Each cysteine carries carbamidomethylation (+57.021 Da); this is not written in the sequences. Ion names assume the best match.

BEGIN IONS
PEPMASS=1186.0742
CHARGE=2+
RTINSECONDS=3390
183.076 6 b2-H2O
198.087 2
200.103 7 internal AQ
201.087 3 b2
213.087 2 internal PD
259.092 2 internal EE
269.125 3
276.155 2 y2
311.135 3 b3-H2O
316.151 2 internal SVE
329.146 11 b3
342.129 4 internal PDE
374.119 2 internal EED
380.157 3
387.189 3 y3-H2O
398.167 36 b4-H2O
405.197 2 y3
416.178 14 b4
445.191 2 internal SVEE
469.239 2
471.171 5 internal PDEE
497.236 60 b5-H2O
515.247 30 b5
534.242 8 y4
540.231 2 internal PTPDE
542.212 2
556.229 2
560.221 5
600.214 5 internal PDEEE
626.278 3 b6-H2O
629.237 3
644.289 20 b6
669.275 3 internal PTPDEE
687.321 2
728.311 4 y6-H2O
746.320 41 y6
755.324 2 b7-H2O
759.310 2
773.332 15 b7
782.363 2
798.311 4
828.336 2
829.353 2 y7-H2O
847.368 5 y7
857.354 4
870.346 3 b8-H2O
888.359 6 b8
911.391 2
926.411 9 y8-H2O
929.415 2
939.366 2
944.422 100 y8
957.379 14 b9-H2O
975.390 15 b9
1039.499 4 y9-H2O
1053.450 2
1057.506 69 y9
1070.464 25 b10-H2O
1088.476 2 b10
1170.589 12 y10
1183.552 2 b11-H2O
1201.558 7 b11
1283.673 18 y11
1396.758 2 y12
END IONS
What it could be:
  [Acetyl]-SAQSVEEDSILIIPTPDEEEK	99%
Chemical formula: C101H163N23O42
Mass error: +0.5 ppm
Matched intensity: 93%
Backbone bonds with an ion: 17 of 20
Taxon: Homo sapiens
Precursor neutral mass: 2370.134 Da

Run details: Source organism: Homo sapiens. Proteins were cut into peptides with trypsin. Fragmented by HCD.